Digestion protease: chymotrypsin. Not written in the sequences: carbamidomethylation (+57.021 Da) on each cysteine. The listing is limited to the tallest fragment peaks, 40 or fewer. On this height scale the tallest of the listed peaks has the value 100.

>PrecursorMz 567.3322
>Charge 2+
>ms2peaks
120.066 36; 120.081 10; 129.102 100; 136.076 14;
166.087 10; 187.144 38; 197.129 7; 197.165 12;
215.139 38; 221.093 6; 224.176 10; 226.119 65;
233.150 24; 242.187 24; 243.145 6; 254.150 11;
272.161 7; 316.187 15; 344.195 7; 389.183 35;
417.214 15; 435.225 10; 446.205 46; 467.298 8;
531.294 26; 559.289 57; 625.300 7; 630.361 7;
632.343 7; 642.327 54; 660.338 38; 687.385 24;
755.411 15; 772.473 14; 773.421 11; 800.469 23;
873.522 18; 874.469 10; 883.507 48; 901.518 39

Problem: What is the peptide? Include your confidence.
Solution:
#1 KIPQYGITLT (high, 99%)

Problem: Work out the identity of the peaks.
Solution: 120.066 -> y1 | 136.076 -> immonium Y | 215.139 -> y2-18 | 224.176 -> b2-18 | 233.150 -> y2 | 242.187 -> b2 | 254.150 -> internal-GIT-18 | 272.161 -> internal-GIT | 316.187 -> y3-18 | 344.195 -> b6^2 | 389.183 -> internal-PQY | 435.225 -> internal-YGIT | 446.205 -> internal-PQYG | 467.298 -> b4 | 559.289 -> internal-PQYGI | 630.361 -> b5 | 660.338 -> internal-PQYGIT | 687.385 -> b6 | 772.473 -> a7 | 800.469 -> b7 | 873.522 -> a8 | 874.469 -> y8-18 | 883.507 -> b8-18 | 901.518 -> b8

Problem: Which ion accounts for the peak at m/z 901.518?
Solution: The peak at m/z 901.518 belongs to b8, i.e. the first 8 residues (KIPQYGIT), charge 1+.

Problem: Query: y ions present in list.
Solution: y1 and y2.

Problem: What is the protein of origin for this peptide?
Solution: Probable voltage-dependent anion-selective channel (vdac-1, Q21752), residues 64 to 73.